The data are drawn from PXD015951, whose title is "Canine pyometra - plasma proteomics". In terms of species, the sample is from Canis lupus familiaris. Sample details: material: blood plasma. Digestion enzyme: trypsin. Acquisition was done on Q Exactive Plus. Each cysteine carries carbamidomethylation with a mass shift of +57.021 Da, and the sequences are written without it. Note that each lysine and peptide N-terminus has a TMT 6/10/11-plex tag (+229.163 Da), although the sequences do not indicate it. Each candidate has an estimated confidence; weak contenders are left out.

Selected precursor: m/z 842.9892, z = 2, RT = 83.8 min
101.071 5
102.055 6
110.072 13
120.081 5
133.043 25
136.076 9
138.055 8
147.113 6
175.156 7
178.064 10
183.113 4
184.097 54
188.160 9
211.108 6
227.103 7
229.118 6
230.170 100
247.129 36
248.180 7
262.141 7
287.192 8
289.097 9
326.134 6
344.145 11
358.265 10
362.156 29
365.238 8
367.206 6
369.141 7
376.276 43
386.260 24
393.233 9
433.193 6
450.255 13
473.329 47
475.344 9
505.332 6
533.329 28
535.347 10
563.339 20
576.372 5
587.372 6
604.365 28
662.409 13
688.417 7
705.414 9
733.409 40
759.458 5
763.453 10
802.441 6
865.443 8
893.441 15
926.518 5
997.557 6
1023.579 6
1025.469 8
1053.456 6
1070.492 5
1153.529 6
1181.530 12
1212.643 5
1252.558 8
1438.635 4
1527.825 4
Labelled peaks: cleaved tag at 230.170, y2 at 473.329, y1 at 376.276, b3 at 563.339, b4 at 662.409, b2 at 450.255, a3 at 535.347, y1-H2O at 358.265, b5 at 763.453, b1 at 393.233, imm(Y) at 136.076, a1 at 365.238, y4 at 688.417, y3 at 587.372, b7 at 997.557, b6 at 926.518, b9 at 1212.643, y5 at 759.458
Proposed peptide: YGLVTYATNPK
ID confidence: 99%
Close rivals: -
Modifications: only the fixed ones | Calculated mass: 1683.9602 Da | Intensity explained: 37% | Cleavages seen: 10 of 10 | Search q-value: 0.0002 | Taxon: Canis lupus | Measured neutral mass: 1683.964 Da | Residues whose order the peaks leave open: none